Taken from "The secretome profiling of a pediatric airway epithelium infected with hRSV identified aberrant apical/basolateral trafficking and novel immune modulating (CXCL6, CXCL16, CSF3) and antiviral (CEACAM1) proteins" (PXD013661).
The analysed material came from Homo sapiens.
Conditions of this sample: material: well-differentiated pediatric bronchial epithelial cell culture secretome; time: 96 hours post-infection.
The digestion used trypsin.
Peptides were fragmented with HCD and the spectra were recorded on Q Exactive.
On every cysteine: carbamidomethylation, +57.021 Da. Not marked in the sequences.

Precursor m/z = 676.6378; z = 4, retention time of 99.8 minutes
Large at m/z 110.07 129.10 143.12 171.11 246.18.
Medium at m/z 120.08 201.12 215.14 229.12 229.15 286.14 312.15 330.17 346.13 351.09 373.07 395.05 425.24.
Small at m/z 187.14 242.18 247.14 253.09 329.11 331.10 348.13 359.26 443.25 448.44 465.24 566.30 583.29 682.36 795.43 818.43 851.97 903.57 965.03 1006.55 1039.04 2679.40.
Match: GLDITLVHDIVNM[+15.9949]LIHGLQFVIKV 0.90
PTMs: oxidation on M13
Formula: C125H207N31O33S
Theoretical neutral mass: 2702.5193 Da
Intensity explained: 66%
Cleavages seen: 6 of 23
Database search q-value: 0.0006
Stretches of unproven order: G1-L2, I4-H8, D9-H16, G17-V21, K23-V24
Peak identities:
143.12	a2
110.07	imm. H
171.11	b2
246.18	y2
201.12	LD-28 internal
286.14	b3
120.08	imm. F
229.12	LD internal
215.14	IT internal
330.17	DIT internal
312.15	DIT-18 internal
425.24	b8^2
229.15	y2-17
253.09	HD internal
465.24	LVHD internal
242.18	IK internal
359.26	y3
187.14	IT-28 internal
903.57	y8
443.25	LDIT internal